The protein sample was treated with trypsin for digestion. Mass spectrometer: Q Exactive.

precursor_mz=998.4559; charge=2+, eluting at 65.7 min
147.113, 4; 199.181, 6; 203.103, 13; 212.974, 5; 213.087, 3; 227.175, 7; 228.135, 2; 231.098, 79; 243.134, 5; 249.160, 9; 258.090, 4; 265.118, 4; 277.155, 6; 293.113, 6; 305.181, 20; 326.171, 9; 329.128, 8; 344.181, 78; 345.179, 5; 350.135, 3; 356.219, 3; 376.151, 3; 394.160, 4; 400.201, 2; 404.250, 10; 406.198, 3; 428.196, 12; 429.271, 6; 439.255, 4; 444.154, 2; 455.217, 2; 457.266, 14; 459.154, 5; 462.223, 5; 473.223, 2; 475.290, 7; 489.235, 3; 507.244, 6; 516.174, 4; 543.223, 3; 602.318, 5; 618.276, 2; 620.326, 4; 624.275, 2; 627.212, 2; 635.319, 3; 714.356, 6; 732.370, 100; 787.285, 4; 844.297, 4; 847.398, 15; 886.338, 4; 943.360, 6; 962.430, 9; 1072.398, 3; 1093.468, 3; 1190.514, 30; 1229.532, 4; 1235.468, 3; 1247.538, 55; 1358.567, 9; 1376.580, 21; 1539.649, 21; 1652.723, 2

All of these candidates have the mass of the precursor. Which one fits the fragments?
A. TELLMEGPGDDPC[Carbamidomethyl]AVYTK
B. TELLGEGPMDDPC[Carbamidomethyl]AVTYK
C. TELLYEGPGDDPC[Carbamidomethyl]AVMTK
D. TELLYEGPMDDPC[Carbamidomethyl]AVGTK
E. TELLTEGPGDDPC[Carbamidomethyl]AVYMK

Pick D, TELLYEGPMDDPC[Carbamidomethyl]AVGTK.

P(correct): 0.99
Assignments: 147.113 -> y1; 199.181 -> int(LL-CO); 203.103 -> a2; 213.087 -> b2-H2O; 227.175 -> int(LL); 228.135 -> int(AVG); 231.098 -> b2; 243.134 -> int(EL); 249.160 -> int(LY-CO); 258.090 -> int(PC[Carbamidomethyl]); 265.118 -> int(YE-CO); 277.155 -> int(LY); 293.113 -> int(YE); 305.181 -> y3; 326.171 -> b3-H2O; 329.128 -> int(PC[Carbamidomethyl]A); 344.181 -> b3; 350.135 -> int(YEG); 356.219 -> int(ELL); 404.250 -> y4; 406.198 -> int(LYE); 428.196 -> int(PC[Carbamidomethyl]AV); 429.271 -> a4; 439.255 -> b4-H2O; 444.154 -> int(DPC[Carbamidomethyl]A); 457.266 -> b4; 459.154 -> int(PMDD); 475.290 -> y5; 602.318 -> b5-H2O; 620.326 -> b5; 624.275 -> y12^2+; 635.319 -> y6; 714.356 -> y7-H2O; 732.370 -> y7; 847.398 -> y8; 962.430 -> y9; 1093.468 -> y10; 1190.514 -> y11; 1229.532 -> y12-H2O; 1247.538 -> y12; 1358.567 -> y13-H2O; 1376.580 -> y13; 1539.649 -> y14; 1652.723 -> y15